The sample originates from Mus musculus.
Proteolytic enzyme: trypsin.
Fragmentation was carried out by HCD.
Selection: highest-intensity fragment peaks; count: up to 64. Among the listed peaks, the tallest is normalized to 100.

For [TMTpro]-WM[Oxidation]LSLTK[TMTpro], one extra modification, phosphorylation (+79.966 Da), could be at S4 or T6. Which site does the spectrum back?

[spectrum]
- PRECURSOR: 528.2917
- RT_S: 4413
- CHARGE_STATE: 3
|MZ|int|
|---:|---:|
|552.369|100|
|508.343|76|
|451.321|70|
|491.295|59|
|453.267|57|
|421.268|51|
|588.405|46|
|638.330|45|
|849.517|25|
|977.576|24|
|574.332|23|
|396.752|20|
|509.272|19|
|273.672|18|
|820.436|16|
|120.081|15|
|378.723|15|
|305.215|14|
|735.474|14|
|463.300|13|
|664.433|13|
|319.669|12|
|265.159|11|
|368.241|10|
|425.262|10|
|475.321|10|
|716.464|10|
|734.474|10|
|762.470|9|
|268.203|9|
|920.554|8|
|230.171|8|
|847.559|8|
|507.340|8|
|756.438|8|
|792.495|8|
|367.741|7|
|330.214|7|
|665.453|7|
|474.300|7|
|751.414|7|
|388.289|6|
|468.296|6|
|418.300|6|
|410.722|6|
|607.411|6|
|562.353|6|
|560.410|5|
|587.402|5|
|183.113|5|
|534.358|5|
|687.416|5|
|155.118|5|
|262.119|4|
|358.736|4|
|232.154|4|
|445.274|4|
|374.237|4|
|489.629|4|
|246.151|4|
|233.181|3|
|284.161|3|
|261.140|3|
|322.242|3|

The site is S4, that is, [TMTpro]-WM[Oxidation]LS[Phospho]LTK[TMTpro]. The signal assigned to y2 at 552.369 and y3 at 665.453 is compatible with S4 and not with T6.

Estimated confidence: almost certain, 99%
Assignments: {"305.215": "tag ion", "367.741": "y4-H3PO4 2+", "451.321": "y1", "463.300": "a1", "491.295": "b1", "534.358": "y2-H2O", "552.369": "y2", "574.332": "b2-CH4SO", "638.330": "b2", "665.453": "y3", "687.416": "b3-CH4SO", "734.474": "y4-H3PO4", "751.414": "b3", "820.436": "b4-H3PO4", "847.559": "y5-H3PO4"}